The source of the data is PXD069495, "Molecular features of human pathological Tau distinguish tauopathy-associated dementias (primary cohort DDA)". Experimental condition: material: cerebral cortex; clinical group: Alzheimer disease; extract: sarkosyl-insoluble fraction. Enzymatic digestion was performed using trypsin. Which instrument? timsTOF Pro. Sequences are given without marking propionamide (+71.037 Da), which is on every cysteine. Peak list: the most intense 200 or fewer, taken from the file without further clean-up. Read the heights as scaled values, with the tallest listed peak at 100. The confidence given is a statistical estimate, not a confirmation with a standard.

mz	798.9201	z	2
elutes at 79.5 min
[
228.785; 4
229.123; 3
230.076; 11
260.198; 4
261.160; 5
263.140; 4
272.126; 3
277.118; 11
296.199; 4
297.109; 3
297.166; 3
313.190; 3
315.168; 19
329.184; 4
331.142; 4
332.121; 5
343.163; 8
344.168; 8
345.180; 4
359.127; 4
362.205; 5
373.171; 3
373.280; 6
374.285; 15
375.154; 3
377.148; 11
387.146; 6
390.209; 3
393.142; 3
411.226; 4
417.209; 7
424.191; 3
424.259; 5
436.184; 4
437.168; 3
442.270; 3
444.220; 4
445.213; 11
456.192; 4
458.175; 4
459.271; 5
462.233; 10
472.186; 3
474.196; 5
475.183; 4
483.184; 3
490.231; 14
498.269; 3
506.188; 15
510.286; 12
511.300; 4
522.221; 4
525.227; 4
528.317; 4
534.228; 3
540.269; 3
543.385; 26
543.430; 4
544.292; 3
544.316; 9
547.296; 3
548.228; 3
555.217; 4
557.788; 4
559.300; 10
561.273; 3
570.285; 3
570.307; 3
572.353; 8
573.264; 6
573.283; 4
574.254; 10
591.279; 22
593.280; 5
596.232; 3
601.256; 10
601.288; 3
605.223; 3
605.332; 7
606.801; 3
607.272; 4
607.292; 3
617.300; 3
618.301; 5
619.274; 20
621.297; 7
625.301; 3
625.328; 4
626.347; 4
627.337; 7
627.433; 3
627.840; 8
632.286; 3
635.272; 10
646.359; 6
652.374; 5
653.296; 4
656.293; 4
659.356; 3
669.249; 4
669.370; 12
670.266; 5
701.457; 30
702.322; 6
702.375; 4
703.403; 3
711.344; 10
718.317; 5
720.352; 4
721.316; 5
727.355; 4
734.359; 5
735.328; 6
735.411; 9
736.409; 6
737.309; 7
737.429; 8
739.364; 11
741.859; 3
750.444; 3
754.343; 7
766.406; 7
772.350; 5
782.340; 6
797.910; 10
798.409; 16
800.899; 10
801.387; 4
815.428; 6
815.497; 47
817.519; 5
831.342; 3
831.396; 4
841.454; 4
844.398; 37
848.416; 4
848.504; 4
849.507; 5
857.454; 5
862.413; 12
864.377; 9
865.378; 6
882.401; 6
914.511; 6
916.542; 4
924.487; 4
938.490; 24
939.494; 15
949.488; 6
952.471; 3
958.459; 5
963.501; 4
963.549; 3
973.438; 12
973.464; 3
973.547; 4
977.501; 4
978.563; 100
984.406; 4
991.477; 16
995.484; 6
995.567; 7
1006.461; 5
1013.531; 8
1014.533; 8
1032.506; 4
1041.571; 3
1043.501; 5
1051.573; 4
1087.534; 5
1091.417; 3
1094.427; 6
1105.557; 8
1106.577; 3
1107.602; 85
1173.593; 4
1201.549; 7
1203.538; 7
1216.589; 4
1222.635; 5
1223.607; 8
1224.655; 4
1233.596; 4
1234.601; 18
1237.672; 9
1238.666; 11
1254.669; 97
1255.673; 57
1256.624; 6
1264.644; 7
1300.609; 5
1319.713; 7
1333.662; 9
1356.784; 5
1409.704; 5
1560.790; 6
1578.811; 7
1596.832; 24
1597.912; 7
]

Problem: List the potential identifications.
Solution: GGDIFEYNSAGLLIK, probability 0.99

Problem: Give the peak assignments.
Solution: 230.076 is b3, 260.198 is y2, 315.168 is a4, 329.184 is internal-SAGL, 343.163 is b4, 373.280 is y3, 436.184 is internal-YNSA, 462.233 is a5, 490.231 is b5, 543.385 is y5, 591.279 is a6, 601.256 is b6-H2O, 619.274 is b6, 627.840 is y11++, 701.457 is y7, 754.343 is a7, 782.340 is b7, 815.497 is y8, 978.563 is y9, 1094.427 is b11-NH3, 1107.602 is y10, 1254.669 is y11, 1255.673 is y11 13C, 1596.832 is precursor
Probable co-eluting peptide: VYVELQELVMDEK (2+), giving 263.140 is b2, 362.205 is b3, 522.221 is y4, 991.477 is y8, 1233.596 is y10